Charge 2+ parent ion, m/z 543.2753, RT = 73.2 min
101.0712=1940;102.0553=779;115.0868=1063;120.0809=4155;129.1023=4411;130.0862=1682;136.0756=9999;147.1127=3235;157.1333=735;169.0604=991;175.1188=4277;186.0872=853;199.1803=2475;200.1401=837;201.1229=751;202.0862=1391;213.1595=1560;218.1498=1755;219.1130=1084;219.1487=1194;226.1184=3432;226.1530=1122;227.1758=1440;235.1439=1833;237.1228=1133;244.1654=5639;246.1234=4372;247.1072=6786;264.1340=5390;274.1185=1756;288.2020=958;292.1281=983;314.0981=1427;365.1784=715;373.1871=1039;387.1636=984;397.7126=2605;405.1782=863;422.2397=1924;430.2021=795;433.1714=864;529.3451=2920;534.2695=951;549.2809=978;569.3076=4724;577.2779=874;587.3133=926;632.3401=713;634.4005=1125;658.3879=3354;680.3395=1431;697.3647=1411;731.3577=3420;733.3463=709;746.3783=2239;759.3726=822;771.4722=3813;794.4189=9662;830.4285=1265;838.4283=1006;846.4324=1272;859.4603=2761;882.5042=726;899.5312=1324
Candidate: QYPQFGFAK
Assignment confidence: 99%
Modifications: none; Bonds covered: 6 of 8; Residues whose order the peaks leave open: Q1-Y2, G6-F7
What each peak is:
136.0756  imm(Y)
794.4189  y7
264.1340  a2
569.3076  y5
129.1023  y1-H2O
120.0809  imm(F)
147.1127  y1
397.7126  y7(2+)
101.0712  a1
422.2397  y4
274.1185  b2-H2O
218.1498  y2
130.0862  y1-NH3
680.3395  y6-NH3
697.3647  y6
373.1871  internal-PQF
292.1281  b2
534.2695  precursor-H2O(2+)
577.2779  internal-PQFGF
200.1401  y2-H2O
201.1229  y2-NH3

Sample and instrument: The origin of the sample is Vibrio cholerae O1 biovar El Tor str. N16961. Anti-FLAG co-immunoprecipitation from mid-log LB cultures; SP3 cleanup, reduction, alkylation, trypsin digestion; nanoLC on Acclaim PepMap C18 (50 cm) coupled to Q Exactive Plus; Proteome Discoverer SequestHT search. Sample details: material: cell lysate immunoprecipitate; genotype: wild type with empty vector control; treatment: anti-FLAG pull-down; medium: LB; time: mid-log phase. Enzymatic digestion was performed using trypsin. Mass spectrometer: Q Exactive Plus. Fragmentation method: HCD.